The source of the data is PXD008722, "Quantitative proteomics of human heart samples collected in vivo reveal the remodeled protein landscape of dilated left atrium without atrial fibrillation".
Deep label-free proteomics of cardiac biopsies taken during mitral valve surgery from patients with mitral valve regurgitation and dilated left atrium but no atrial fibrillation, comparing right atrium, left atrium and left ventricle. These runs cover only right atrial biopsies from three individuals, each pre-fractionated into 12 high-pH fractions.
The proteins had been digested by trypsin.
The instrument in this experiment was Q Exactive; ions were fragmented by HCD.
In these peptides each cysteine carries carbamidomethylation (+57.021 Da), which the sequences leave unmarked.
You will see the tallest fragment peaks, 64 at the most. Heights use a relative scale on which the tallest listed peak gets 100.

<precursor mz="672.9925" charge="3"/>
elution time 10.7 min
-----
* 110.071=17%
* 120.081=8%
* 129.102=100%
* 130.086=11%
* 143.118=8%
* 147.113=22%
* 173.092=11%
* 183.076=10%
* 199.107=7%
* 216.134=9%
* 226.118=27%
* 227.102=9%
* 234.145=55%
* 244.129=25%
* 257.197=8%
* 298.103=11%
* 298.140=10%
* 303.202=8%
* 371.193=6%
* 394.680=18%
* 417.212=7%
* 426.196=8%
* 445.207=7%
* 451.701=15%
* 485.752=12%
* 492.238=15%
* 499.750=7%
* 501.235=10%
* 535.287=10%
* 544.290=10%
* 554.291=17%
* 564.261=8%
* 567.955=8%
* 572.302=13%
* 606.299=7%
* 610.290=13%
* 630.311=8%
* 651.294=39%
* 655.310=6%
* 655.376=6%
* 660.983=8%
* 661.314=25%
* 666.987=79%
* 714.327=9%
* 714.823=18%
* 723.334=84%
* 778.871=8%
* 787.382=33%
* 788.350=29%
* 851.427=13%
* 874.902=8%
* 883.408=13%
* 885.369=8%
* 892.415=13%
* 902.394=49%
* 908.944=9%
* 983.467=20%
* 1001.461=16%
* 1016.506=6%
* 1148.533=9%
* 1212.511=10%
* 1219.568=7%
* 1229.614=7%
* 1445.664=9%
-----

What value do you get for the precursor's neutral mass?
From (m/z − 1.00728) × 3 we get 2015.956 Da.

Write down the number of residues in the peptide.
The peptide has 18 residues.

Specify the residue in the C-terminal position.
That is lysine (K).

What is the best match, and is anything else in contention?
{"EADKKPEAFVNHSNSESK": 0.99}

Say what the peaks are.
H immonium	110.071
F immonium	120.081
y1-H2O	129.102
y1-NH3	130.086
y1	147.113
a2	173.092
b2-H2O	183.076
int. PE-CO	199.107
y2-H2O	216.134
int. PE	227.102
y2	234.145
int. DK	244.129
int. KK	257.197
b3-H2O	298.103
int. PEA	298.140
y7(2+)	394.680
b4-H2O	426.196
int. PEAF	445.207
y8(2+)	451.701
b9-H2O(2+)	499.750
y9(2+)	501.235
b5-H2O	554.291
y5	564.261
y15(3+)	567.955
b5	572.302
b11-H2O(2+)	606.299
y11(2+)	610.290
y6	651.294
precursor-H2O(3+)	666.987
y13-H2O(2+)	714.327
y13-NH3(2+)	714.823
y13(2+)	723.334
y14-NH3(2+)	778.871
y14(2+)	787.382
y7	788.350
y15(2+)	851.427
b16-H2O(2+)	883.408
y8-NH3	885.369
b16(2+)	892.415
y8	902.394
y16(2+)	908.944
y9	1001.461
b9	1016.506
y10	1148.533
y11	1219.568
b11	1229.614
y13	1445.664